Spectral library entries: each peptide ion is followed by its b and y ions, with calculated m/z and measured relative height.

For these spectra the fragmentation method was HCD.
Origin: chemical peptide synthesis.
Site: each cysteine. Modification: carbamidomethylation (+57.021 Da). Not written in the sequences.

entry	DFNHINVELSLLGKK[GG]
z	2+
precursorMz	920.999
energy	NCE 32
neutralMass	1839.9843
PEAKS
(1327.794 : 15) y11
(1214.710 : 38) y10
(1169.559 : 19) b10
(1082.526 : 29) b9
(1001.599 : 16) y8
(969.442 : 31) b8
(872.556 : 18) y7
(840.400 : 24) b7
(759.472 : 21) y6
(741.331 : 26) b6
(732.930 : 12) y12²⁺
(627.289 : 45) b5
(559.356 : 33) y4
(514.204 : 79) b4
(446.272 : 100) y3
(389.251 : 37) y2
(261.156 : 48) y1

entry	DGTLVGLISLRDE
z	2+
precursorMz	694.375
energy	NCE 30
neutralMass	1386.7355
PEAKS
(1125.663 : 1) b11
(1114.647 : 6) y10
(1001.563 : 37) y9
(902.494 : 100) y8
(845.473 : 13) y7
(732.389 : 29) y6
(656.361 : 4) b7
(619.305 : 27) y5
(543.277 : 2) b6
(532.273 : 6) y4
(486.256 : 6) b5
(419.188 : 6) y3
(387.187 : 18) b4
(274.103 : 34) b3
(263.087 : 1) y2
(173.056 : 1) b2

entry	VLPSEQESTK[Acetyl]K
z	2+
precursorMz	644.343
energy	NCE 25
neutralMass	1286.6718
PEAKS
(1075.527 : 16) y9
(978.474 : 2) y8
(891.442 : 1) y7
(762.399 : 1) y6
(594.809 : 3) y10²⁺
(538.267 : 100) y9²⁺
(213.160 : 6) b2

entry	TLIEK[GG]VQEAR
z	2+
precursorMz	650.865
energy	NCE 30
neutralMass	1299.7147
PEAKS
(1199.674 : 1) y9
(1126.610 : 2) b9
(1086.590 : 72) y8
(1055.573 : 2) b8
(973.506 : 100) y7
(926.531 : 4) b7
(844.464 : 55) y6
(798.472 : 6) b6
(699.404 : 8) b5
(602.326 : 55) y5
(600.341 : 7) y9²⁺
(543.799 : 67) y8²⁺
(503.257 : 41) y4
(487.257 : 16) y7²⁺
(457.266 : 7) b4
(422.735 : 11) y6²⁺
(375.199 : 21) y3
(328.223 : 15) b3
(246.156 : 23) y2
(215.139 : 91) b2
(175.119 : 10) y1

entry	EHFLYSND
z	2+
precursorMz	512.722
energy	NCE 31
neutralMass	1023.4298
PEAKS
(777.357 : 11) b6
(690.325 : 28) b5
(527.261 : 80) b4
(414.177 : 100) b3
(267.109 : 49) b2
(248.088 : 25) y2
(134.045 : 29) y1

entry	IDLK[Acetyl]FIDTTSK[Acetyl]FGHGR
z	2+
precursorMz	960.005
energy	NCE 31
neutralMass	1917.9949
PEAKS
(1407.702 : 93) y12
(1260.633 : 91) y11
(1147.549 : 100) y10
(1032.522 : 62) y9
(931.474 : 32) y8
(830.427 : 30) y7
(789.407 : 9) y13²⁺
(659.376 : 21) b5
(574.278 : 9) y10²⁺
(573.289 : 23) y5
(512.308 : 32) b4
(426.221 : 33) y4
(369.199 : 8) y3
(342.202 : 6) b3
(232.140 : 7) y2
(229.118 : 19) b2

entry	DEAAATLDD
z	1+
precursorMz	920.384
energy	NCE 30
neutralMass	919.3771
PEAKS
(676.315 : 1) y7
(672.320 : 3) b7
(605.278 : 2) y6
(559.236 : 22) b6
(534.241 : 5) y5
(463.203 : 8) y4
(458.188 : 28) b5
(387.151 : 75) b4
(362.156 : 11) y3
(316.114 : 100) b3
(249.072 : 20) y2
(245.077 : 34) b2

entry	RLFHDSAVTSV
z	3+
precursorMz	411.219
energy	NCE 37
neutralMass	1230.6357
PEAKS
(926.484 : 1) b8
(827.416 : 16) b7
(756.379 : 9) b6
(669.347 : 15) b5
(554.320 : 15) b4
(417.261 : 28) b3
(414.212 : 21) b7²⁺
(378.693 : 100) b6²⁺
(335.177 : 80) b5²⁺
(277.664 : 27) b4²⁺
(270.192 : 4) b2
(205.118 : 16) y2
(118.086 : 29) y1